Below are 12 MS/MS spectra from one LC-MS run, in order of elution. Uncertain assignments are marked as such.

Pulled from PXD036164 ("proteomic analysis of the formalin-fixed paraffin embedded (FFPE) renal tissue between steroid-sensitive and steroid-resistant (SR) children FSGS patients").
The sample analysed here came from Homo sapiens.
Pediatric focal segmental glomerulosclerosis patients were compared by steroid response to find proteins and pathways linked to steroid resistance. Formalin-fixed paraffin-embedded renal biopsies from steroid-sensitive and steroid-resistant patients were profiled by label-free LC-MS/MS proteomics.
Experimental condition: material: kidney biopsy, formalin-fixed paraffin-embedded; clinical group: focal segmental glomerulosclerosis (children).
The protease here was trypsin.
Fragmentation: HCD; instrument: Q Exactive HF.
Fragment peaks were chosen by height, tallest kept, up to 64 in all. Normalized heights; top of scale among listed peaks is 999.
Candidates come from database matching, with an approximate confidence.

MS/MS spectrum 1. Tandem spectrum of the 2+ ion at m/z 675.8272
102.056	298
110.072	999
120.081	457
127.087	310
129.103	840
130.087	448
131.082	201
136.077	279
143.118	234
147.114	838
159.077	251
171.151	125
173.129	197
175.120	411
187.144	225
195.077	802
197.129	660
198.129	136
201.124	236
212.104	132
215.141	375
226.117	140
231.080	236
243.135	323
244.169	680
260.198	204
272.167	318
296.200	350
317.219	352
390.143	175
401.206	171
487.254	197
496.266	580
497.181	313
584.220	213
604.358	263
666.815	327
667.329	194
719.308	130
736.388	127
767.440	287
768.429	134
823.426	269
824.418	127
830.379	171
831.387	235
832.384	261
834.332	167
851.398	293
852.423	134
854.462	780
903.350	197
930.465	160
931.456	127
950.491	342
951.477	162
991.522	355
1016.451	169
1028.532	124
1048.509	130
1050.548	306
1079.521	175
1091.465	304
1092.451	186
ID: [Formyl]-MAEHSYSSLGLK 0.80
Neutral mass: 1349.640 Da
Interpreted peaks:
imm(E)	102.06
imm(H)	110.07
y1-18	129.10
y1-17	130.09
imm(Y)	136.08
y1	147.11
b2	231.08
y2	260.20
y3	317.22
y9-18^2	487.25
y9^2	496.27
b4	497.18
b5	584.22
y6	604.36
parent-18^2	666.82
y7	767.44
y8	854.46
y9	991.52
b10	1091.47

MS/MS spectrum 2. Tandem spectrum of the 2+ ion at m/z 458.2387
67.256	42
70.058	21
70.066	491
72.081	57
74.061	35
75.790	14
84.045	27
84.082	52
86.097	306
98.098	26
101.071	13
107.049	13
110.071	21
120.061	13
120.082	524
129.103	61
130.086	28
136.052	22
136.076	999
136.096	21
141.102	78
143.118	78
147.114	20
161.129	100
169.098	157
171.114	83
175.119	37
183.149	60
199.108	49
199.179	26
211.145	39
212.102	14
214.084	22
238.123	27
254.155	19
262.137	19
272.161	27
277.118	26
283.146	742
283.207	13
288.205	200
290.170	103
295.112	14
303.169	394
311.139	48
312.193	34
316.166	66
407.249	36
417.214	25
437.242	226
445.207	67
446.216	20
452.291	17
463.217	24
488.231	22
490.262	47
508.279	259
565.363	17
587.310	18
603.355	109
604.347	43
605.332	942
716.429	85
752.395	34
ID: YFPAFE[Methyl]K 0.85
Backbone bonds with an ion: 6 of 6
Neutral mass: 914.463 Da
Interpreted peaks:
imm(P)	70.07
imm(K-17)	84.08
imm(F)	120.08
y1-18	129.10
y1-17	130.09
imm(Y)	136.08
int. PA-28	141.10
y1	147.11
int. PA	169.10
y2-18	272.16
a2	283.15
y2	290.17
y5^2	303.17
b2	311.14
int. FPA	316.17
y3	437.24
y4	508.28
y5	605.33
y6	752.40

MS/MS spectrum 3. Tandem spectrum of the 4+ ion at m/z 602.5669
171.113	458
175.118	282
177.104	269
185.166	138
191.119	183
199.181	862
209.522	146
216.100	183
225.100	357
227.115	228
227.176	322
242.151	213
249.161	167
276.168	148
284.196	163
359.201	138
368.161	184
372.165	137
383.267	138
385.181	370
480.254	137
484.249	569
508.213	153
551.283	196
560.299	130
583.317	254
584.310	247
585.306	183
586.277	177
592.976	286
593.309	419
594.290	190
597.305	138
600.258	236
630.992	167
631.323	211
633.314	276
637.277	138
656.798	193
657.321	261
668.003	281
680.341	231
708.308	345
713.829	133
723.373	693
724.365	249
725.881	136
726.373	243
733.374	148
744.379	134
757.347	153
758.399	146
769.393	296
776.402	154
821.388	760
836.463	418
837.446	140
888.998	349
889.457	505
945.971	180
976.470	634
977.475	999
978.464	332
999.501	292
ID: AVAFQNPQTHVIENLH[Carbamidomethyl]AAAYR 0.60 or AVAFQNPQTH[Carbamidomethyl]VIENLHAAAYR 0.10 or AVAFQNPQTHVIE[Carbamidomethyl]NLHAAAYR 0.05
Same sequence; the site is what is uncertain.
Neutral mass: 2406.238 Da
Interpreted peaks, taking the likeliest candidate:
b2	171.11
y1	175.12
b3	242.15
y4	480.25
y12^3	484.25
y5	551.28
y15^3	592.98
y15^3+i	593.31
b11^2	597.31
y16^3	630.99
b6	631.32
y12^2	725.88
y13^2	776.40
y16^2	945.97

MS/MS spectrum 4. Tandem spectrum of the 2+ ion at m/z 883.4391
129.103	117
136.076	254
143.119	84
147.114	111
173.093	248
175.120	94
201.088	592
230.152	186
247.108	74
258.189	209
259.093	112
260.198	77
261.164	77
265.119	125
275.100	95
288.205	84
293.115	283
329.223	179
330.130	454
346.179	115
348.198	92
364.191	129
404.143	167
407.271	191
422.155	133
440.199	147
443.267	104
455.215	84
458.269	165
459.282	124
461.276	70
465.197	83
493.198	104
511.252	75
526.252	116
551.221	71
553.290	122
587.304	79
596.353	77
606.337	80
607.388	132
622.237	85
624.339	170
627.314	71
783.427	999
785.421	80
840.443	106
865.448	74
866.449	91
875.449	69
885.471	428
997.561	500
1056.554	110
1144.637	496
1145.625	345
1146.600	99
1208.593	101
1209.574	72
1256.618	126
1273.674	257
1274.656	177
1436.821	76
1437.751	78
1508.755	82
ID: AEEYEFLTPVEEAPK[Methyl] 0.40
Neutral mass: 1764.864 Da
Interpreted peaks:
imm(Y)	136.08
y1-18	143.12
a2	173.09
b2	201.09
int. EE	259.09
int. EY-28	265.12
int. EY	293.12
y3	329.22
b3	330.13
int. EEY	422.16
int. PVEE	455.22
y4	458.27
a4	465.20
b4	493.20
int. PVEEA	526.25
y5	587.30
b5	622.24
y7	783.43
y8-18	866.45
y9	997.56
y10	1144.64
y11	1273.67

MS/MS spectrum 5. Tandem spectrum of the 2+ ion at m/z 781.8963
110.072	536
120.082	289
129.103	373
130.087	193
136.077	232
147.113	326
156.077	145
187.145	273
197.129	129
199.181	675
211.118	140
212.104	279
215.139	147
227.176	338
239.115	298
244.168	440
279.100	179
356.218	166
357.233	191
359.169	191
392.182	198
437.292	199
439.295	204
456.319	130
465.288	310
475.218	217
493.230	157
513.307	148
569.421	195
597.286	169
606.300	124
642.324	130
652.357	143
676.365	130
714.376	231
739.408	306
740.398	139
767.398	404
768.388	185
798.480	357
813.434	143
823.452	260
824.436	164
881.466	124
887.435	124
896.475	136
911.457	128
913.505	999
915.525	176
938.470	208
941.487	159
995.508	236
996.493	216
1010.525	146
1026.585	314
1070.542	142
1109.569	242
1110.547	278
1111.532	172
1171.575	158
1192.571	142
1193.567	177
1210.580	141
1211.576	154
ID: [Formyl]-SYLTEQVNQDLPK 0.85
Backbone bonds with an ion: 8 of 12
Neutral mass: 1561.778 Da
Interpreted peaks:
y1-18	129.10
y1-17	130.09
imm(Y)	136.08
y1	147.11
y2	244.17
b2	279.10
b3	392.18
b4-18	475.22
b4	493.23
y6	714.38
y7	813.43
y8	941.49
y9	1070.54
y10	1171.58

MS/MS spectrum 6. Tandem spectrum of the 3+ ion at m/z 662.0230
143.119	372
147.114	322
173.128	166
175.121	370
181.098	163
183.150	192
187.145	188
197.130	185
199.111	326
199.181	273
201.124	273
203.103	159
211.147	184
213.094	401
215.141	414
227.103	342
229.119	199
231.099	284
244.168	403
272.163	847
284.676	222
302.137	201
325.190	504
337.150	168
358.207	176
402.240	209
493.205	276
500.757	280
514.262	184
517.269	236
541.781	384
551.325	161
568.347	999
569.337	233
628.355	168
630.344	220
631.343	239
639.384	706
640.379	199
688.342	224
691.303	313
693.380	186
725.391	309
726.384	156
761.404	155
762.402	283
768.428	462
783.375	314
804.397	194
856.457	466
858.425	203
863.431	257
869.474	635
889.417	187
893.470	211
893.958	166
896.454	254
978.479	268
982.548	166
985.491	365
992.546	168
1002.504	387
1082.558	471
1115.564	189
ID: [Formyl]-VAPEEHPTLLTEAPLNPK 0.80
Neutral mass: 1983.047 Da
Interpreted peaks:
y1	147.11
b2-18	181.10
b2	199.11
y2	244.17
y5^2	284.68
int. TEA	302.14
int. PLN	325.19
b6-18^2	337.15
y3	358.21
int. PEEH	493.21
y5-17	551.33
y5	568.35
y6	639.38
b6	691.30
y7	768.43
y8	869.47
b8	889.42
y16^2	893.47
y9	982.55
b9	1002.50
b10	1115.56

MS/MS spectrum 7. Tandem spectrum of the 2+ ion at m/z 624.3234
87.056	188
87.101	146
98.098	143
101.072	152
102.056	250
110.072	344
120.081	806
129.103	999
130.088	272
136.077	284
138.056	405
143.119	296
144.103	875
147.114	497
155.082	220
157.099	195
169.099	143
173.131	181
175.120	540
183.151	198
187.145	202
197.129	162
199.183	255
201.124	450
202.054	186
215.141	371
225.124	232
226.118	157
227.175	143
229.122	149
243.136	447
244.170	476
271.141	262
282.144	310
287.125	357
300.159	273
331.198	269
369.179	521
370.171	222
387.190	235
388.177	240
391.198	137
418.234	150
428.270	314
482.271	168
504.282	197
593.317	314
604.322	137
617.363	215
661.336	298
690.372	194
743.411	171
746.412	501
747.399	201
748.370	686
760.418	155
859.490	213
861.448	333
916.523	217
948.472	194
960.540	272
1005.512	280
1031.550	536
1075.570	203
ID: [Formyl]-LTGSLSGWSSPK 0.90
Backbone bonds with an ion: 10 of 11
Neutral mass: 1246.632 Da
Interpreted peaks:
y1-18	129.10
y1-17	130.09
y1	147.11
a2	215.14
b2-18	225.12
b2	243.14
y2	244.17
b3-18	282.14
b3	300.16
y3	331.20
b4-18	369.18
b4	387.19
y4	418.23
b5-18	482.27
y5	604.32
y6	661.34
y7	748.37
y8	861.45
y9	948.47
y10	1005.51

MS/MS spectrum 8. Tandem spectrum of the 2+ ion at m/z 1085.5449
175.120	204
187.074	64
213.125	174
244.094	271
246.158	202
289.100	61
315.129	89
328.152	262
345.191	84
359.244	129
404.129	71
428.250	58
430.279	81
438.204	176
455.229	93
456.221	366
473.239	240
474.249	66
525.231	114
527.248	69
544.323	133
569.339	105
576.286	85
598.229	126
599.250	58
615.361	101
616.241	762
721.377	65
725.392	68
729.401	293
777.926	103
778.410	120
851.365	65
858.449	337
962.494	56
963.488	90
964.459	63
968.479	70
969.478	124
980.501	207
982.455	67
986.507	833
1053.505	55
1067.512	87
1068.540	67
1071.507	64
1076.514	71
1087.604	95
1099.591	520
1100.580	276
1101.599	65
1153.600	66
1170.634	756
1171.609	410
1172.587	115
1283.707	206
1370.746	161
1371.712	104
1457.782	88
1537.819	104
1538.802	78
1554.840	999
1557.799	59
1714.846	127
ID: [Formyl]-IADQC[Carbamidomethyl]PSSLAIQENANALAR 0.85
Backbone bonds with an ion: 18 of 19
Neutral mass: 2169.075 Da
Interpreted peaks:
y1	175.12
int. AD	187.07
b2	213.13
int. DQ	244.09
y2	246.16
int. QC[Carbamidomethyl]	289.10
int. ADQ	315.13
b3	328.15
y3	359.24
int. DQC[Carbamidomethyl]	404.13
y4	430.28
b4-18	438.20
y5	544.32
b5-18	598.23
y6	615.36
b5	616.24
y7	729.40
y15^2	777.93
y8	858.45
y9-17	969.48
y9	986.51
y10	1099.59
y11-17	1153.60
y11	1170.63
y12	1283.71
y13	1370.75
y14	1457.78
y15-17	1537.82
y15	1554.84
y16	1714.85

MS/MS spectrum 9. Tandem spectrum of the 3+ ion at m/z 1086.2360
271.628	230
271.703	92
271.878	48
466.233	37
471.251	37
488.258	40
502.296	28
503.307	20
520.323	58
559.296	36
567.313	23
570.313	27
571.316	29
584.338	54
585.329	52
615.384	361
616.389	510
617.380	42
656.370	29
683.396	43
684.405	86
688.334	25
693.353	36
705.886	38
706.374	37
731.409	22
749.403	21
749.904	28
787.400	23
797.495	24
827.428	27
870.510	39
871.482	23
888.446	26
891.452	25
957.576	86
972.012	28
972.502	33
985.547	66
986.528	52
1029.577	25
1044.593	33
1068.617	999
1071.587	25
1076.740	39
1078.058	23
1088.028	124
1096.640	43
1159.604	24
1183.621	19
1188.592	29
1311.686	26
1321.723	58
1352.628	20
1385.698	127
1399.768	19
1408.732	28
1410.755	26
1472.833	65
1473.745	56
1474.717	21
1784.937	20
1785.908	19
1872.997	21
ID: K[Methyl]YTLPPGVDPTQVSSSLSPEGTLTVEAPM[Oxidation]PK 0.65 or K[Methyl]YTLPPGVDPTQVSSSLSPEGTLTVEAP[Oxidation]MPK 0.10 or K[Methyl]YTLPPGVDPTQVSSSLSPEGTLTVEAPMP[Oxidation]K 0.10
Same sequence; the site is what is uncertain.
Neutral mass: 3255.686 Da
Interpreted peaks, taking the likeliest candidate:
y4	488.26
b4-18	502.30
b4	520.32
y5	559.30
y6	688.33
y13^2	693.35
b13^2	705.89
b14^2	749.40
b14^2+i	749.90
y7	787.40
b16-18^2	827.43
b8	870.51
y8	888.45
b9	985.55
b21^2	1078.06
y21^2	1088.03
y11	1159.60
b11	1183.62
b12	1311.69
y13	1385.70
y14-64	1408.73
b13	1410.76
b17	1784.94

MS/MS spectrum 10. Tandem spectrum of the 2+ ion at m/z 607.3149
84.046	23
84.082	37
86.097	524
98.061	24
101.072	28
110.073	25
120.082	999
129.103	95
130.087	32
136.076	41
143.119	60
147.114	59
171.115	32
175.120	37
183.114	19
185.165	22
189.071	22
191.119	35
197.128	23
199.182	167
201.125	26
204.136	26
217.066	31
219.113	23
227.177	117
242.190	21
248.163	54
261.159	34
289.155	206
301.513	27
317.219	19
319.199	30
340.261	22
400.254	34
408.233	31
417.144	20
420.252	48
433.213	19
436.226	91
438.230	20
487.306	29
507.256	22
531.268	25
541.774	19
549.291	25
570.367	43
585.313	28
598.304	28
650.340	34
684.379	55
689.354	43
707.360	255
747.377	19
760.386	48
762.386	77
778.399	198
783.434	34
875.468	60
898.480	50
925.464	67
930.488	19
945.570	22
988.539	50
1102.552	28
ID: [Formyl]-IFFAGTETATK 0.85
Backbone bonds with an ion: 9 of 10
Neutral mass: 1212.615 Da
Interpreted peaks:
imm(E-18)	84.05
imm(K-17)	84.08
imm(L/I)	86.10
imm(F)	120.08
y1-18	129.10
y1-17	130.09
y1	147.11
int. FA-28	191.12
int. FA	219.11
y2	248.16
a2	261.16
b2	289.16
y3	319.20
a3	408.23
y4	420.25
b3	436.23
b4	507.26
y5	549.29
parent-18^2	598.30
y6	650.34
y7-18	689.35
y7	707.36
y8-18	760.39
y8	778.40
y9	925.46

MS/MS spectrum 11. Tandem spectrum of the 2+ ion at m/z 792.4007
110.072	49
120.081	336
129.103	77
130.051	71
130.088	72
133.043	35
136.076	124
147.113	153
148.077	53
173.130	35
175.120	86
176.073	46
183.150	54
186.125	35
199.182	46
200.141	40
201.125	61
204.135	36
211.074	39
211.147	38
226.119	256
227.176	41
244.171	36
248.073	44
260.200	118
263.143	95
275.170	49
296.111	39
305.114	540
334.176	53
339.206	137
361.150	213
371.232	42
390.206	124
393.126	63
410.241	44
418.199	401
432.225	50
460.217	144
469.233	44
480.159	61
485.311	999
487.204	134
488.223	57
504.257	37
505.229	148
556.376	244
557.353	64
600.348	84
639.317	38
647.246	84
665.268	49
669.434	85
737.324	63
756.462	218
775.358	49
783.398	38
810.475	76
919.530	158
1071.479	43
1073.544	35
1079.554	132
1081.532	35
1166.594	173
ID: [Formyl]-FELSC[Carbamidomethyl]YSLAPQIK 0.90
Backbone bonds with an ion: 10 of 12
Neutral mass: 1582.787 Da
Interpreted peaks:
imm(F)	120.08
y1-18	129.10
y1-17	130.09
imm(C(cam))	133.04
imm(Y)	136.08
y1	147.11
a1	148.08
int. LS-28	173.13
b1	176.07
int. LS	201.13
int. PQ	226.12
int. SC[Carbamidomethyl]	248.07
y2	260.20
b2	305.11
int. PQI	339.21
y3-17	371.23
a3	390.21
int. LAPQ	410.24
b3	418.20
y4	485.31
b4	505.23
b5-18	647.25
b5	665.27
y6	669.43
y7	756.46
parent-18^2	783.40
y8	919.53
y9	1079.55
y10	1166.59

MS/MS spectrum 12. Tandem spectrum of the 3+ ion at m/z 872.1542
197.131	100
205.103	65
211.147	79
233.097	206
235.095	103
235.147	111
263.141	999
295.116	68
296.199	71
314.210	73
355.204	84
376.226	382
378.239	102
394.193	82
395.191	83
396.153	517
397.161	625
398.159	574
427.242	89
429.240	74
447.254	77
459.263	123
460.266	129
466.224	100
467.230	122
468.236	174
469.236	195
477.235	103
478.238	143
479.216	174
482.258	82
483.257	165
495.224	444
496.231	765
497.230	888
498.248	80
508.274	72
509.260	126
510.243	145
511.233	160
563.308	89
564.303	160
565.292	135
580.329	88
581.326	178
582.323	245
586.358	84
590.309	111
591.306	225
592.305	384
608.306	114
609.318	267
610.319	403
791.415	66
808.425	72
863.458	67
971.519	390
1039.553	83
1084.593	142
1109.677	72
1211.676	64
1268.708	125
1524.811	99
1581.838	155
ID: unidentified
Neutral mass: 2613.441 Da